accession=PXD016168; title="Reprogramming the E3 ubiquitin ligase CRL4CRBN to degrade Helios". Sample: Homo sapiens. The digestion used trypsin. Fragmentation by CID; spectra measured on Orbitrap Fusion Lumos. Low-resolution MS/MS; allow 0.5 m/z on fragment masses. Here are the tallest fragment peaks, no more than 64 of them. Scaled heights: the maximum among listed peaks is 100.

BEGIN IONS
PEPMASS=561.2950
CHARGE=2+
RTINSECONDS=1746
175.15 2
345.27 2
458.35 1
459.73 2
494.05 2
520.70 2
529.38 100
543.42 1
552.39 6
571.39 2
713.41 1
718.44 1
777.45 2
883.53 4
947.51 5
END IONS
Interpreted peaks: y1 175.15, b1 345.27, b2 458.35, a3 543.42, prec-H2O++ 552.39, b3 571.39, b4 718.44, b6 947.51
Candidate: [TMT6plex]-DLLM[Oxidation]NDR, probability 90%
Modifications: a TMT 6/10/11-plex tag on the N-terminus and oxidation on M4; Calculated mass: 1120.5749 Da; Precursor mass error: +0.4 ppm; Intensity explained: 16%; Bond coverage: 5 of 6; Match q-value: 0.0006; Measured neutral mass: 1120.575 Da; Stretches of unproven order: N5-D6